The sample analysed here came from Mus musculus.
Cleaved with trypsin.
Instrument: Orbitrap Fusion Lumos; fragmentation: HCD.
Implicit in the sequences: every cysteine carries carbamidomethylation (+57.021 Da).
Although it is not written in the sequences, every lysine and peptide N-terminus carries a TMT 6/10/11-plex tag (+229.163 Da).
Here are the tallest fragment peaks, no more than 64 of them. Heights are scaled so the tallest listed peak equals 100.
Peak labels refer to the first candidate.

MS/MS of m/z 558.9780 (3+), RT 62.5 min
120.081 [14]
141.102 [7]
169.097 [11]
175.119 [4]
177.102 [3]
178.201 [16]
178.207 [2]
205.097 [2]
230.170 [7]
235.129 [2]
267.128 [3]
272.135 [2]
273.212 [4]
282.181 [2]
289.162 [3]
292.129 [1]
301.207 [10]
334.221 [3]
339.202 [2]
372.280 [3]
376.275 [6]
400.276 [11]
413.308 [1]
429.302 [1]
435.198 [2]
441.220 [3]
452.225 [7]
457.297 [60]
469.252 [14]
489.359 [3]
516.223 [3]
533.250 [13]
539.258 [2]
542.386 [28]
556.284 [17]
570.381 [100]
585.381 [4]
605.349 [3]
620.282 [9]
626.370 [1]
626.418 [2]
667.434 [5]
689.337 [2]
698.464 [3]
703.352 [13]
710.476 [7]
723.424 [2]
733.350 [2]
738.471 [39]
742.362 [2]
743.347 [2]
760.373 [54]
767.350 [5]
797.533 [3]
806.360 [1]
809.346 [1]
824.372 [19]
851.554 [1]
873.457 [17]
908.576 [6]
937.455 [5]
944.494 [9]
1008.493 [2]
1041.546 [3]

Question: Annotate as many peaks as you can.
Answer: 570.381 b(4); 457.297 b(3); 760.373 y(7)-CH4SO; 738.471 b(6); 542.386 a(4); 824.372 y(7); 873.457 y(8)-CH4SO; 556.284 y(5)-CH4SO; 469.252 y(4)-CH4SO; 120.081 immonium F; 703.352 y(6)-CH4SO; 533.250 y(4); 400.276 b(2); 169.097 int(PA); 301.207 b(1); 944.494 y(9)-CH4SO; 620.282 y(5); 230.170 intact tag; 710.476 a(6); 141.102 int(PA-CO); 908.576 b(8); 667.434 b(5); 767.350 y(6); 937.455 y(8); 175.119 y(1); 273.212 a(1); 372.280 a(2); 177.102 int(GF-CO); 267.128 y(4)++; 516.223 y(4)-NH3; 1041.546 y(10)-CH4SO; 289.162 y(2); 272.135 y(2)-NH3; 1008.493 y(9); 235.129 y(4)-CH4SO++; 339.202 int(GIPA); 282.181 int(IPA); 205.097 int(GF); 851.554 b(7); 429.302 a(3); 292.129 int(GFS); 806.360 y(7)-H2O

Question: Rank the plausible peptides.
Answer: AVGIPALGFSPM(+15.99)NR [99%]

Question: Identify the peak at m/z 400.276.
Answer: m/z 400.276 is due to b(2), that is, the first 2 residues (AV), charge 1+.